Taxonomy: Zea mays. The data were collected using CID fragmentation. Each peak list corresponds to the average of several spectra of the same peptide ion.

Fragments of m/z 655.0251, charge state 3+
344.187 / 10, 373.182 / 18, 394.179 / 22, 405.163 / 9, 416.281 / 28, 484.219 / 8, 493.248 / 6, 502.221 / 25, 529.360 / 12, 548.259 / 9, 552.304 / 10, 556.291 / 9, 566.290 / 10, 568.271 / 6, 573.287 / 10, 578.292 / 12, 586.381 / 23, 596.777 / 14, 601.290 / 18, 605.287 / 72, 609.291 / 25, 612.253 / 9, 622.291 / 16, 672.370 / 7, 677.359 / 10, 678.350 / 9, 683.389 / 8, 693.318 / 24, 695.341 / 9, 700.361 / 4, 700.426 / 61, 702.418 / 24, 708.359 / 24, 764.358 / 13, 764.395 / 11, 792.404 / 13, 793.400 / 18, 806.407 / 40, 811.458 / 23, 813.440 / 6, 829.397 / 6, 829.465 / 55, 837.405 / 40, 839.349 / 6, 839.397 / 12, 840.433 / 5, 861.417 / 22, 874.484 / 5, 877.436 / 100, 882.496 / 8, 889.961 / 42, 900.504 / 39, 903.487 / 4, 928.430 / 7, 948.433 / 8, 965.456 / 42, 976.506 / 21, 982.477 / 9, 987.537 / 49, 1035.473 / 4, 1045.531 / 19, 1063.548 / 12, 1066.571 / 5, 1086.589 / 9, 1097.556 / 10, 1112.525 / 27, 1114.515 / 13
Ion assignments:
ion	m/z
b9	877.436
y7	700.426
y8	829.465
y10	987.537
y18^2	889.961
b8	806.407
y9	900.504
y4	416.281
y8-H2O	811.458
y6	586.381
int. NAAH	394.179
b10	976.506
b11-H2O	1045.531
b11	1063.548
y5	529.360
b6	578.292
b7	677.359
y11	1086.589
y9-H2O	882.496
y7-NH3	683.389
Ranking:
1. AINAAHVEAVSAENGIGLVK (confidence 0.99)
Share of listed intensity explained: 47%